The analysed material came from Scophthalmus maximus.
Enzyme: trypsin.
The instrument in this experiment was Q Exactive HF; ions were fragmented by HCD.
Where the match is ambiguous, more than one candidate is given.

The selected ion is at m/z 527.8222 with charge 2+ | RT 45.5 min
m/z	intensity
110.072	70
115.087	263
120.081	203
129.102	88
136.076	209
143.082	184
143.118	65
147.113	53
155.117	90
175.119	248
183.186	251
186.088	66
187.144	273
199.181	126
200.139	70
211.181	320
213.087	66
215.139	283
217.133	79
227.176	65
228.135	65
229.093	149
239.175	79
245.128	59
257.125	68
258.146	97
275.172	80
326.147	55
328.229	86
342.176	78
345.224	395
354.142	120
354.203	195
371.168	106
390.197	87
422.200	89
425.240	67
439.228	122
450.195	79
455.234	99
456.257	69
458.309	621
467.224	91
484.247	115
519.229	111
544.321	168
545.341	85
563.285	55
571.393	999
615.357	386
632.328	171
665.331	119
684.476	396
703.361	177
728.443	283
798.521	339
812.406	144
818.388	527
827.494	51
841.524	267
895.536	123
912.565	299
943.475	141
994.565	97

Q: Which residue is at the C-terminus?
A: The residue is arginine (R).

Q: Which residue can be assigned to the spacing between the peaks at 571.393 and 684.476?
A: A gap of 113.083 fits leucine or isoleucine (L/I), residue mass 113.084.

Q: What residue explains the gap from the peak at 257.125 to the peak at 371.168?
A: The spacing of 114.043 matches asparagine (N), whose residue mass is 114.043.

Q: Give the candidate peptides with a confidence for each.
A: AANNLLLGLR (firm)

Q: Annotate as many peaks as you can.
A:
115.087,a2
143.082,b2
175.119,y1
257.125,b3
342.176,internal NNL
345.224,y3
354.142,b4-NH3
371.168,b4
456.257,a5
458.309,y4
467.224,b5-NH3
484.247,b5
571.393,y5
684.476,y6
798.521,y7
895.536,y8-NH3
912.565,y8